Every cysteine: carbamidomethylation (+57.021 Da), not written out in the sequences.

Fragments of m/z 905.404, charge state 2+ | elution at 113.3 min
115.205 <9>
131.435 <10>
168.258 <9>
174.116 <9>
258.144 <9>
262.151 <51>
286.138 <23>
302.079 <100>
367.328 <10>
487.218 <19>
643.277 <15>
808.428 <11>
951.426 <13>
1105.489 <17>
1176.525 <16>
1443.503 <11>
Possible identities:
- (pyro)-QFIDFAADYLHEDSR: 0.90
Matched intensity: 36% | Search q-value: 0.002 | From protein: Dipeptidase PepV (BSQ49_08040, A0A3Q8CKJ9) | Species: Liquorilactobacillus hordei | Residues whose order the peaks leave open: Q1-D4, A7-L10, H11-D13, S14-R15
Assignments:
115.205 <9> <unknown>
131.435 <10> <unknown>
168.258 <9> <unknown>
174.116 <9> <unknown>
258.144 <9> <unknown>
262.151 <51> <y2>
286.138 <23> <unknown>
302.079 <100> <unknown>
367.328 <10> <unknown>
487.218 <19> <b4>
643.277 <15> <y5>
808.428 <11> <unknown>
951.426 <13> <unknown>
1105.489 <17> <y9>
1176.525 <16> <y10>
1443.503 <11> <unknown>

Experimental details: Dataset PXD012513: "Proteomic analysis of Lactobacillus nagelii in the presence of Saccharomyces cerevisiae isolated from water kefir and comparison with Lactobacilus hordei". Sample details: organism: Liquorilactobacillus hordei; strain: TMW 1.1822; material: whole culture cells; treatment: none (single culture); time: 10 hour; medium: water kefir medium. Digestion enzyme: trypsin. Setup: Q Exactive HF, HCD.